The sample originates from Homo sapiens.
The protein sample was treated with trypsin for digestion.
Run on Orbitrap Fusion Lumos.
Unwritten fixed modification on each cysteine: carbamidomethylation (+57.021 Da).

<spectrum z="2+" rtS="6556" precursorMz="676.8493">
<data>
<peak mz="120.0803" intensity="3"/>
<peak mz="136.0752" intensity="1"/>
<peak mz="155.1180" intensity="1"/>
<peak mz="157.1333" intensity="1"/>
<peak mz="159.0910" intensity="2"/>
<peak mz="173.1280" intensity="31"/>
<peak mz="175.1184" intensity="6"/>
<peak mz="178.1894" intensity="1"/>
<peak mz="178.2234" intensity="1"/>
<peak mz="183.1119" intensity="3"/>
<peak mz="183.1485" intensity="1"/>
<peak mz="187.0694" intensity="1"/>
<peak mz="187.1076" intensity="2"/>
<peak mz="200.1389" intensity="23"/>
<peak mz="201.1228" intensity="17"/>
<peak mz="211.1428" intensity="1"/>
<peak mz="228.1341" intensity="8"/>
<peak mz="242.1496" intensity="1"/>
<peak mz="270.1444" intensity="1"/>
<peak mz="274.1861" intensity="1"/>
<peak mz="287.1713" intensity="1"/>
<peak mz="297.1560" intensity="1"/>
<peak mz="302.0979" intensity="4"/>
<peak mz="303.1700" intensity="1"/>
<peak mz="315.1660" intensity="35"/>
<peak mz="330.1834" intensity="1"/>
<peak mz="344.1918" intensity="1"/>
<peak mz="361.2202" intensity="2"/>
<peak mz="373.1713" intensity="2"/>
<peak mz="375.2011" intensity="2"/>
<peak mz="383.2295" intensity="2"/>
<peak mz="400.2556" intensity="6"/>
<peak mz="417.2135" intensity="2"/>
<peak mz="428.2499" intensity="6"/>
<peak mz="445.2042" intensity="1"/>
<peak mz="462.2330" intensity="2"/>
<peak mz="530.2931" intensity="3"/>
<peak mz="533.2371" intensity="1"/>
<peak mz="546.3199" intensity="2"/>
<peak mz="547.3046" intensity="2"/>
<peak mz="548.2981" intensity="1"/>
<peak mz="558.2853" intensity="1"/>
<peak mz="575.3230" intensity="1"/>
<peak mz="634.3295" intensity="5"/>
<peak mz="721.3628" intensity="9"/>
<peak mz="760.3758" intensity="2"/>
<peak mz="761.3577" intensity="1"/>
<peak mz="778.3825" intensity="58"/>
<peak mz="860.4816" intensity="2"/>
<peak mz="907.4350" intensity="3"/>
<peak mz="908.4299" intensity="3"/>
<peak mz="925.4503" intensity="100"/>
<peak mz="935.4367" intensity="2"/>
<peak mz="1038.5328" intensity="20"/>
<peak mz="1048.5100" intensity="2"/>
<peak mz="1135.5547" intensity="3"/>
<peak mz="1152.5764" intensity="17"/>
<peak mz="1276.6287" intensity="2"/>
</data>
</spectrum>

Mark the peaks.
120.0803: imm. F; 159.0910: imm. W; 173.1280: a2; 175.1184: y1; 183.1119: b2-H2O; 187.1076: SV internal; 200.1389: LN-CO internal; 201.1228: b2; 228.1341: LN internal; 274.1861: y2; 287.1713: a3; 297.1560: b3-H2O; 315.1660: b3; 344.1918: y3-NH3; 361.2202: y3; 375.2011: NIF internal; 400.2556: a4; 428.2499: b4; 558.2853: b5-NH3; 575.3230: b5; 634.3295: y5; 721.3628: y6; 760.3758: y7-H2O; 761.3577: y7-NH3; 778.3825: y7; 907.4350: y8-H2O; 908.4299: y8-NH3; 925.4503: y8; 1038.5328: y9; 1135.5547: y10-NH3; 1152.5764: y10

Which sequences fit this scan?
SLNIFGSSWSVR, 99%

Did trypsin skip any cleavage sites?
None were missed.

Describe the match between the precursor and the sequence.
The m/z calculates to 676.8515, so the error is -3.3 ppm.

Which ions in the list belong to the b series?
b2, b3, b4 and b5.

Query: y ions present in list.
y1, y2, y3, y5, y6, y7, y8, y9 and y10.